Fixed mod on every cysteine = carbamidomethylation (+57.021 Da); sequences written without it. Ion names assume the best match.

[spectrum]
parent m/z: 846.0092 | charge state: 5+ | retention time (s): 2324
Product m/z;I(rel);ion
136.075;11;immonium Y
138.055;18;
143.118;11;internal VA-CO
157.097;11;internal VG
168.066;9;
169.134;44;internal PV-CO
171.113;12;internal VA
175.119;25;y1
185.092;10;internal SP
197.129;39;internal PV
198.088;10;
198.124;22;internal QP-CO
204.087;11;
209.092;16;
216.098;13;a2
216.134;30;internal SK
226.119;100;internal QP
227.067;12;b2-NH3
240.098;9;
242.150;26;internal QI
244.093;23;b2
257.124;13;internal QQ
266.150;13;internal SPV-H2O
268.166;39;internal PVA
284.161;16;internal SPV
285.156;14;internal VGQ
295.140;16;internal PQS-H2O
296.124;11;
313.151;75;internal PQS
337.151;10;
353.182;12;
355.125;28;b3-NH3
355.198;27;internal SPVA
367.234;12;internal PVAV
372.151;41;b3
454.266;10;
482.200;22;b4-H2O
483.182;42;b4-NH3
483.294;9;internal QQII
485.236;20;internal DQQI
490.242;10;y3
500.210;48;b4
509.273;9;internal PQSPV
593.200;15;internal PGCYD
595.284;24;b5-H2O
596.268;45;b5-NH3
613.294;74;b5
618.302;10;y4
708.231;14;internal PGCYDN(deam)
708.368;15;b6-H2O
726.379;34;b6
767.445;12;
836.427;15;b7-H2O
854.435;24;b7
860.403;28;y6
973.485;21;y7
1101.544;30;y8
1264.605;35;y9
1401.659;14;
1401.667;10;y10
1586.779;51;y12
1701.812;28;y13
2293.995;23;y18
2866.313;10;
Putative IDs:
1) QDQQIIQPQSPVAVGQSKPGCYDN(deam)GKHYQINQQWER | 90%
Molecular formula: C182H277N55O60S | Calculated monoisotopic mass: 4225.0036 Da | Precursor error: +1.4 ppm | Share of listed intensity explained: 90% | Bond coverage: 17 of 35 | Observed mass: 4225.010 Da | Residues whose order the peaks leave open: Q1-D2, P8-K18, P19-D23, G25-K26, N31-Q32, W34-E35

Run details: Taxonomy: Equus caballus. The sample: material: synovial fluid; health: osteochondrosis; extract: ProteoMiner low-abundance protein enrichment, on-bead tryptic digest. Digestion was done with trypsin. Measured on Q Exactive.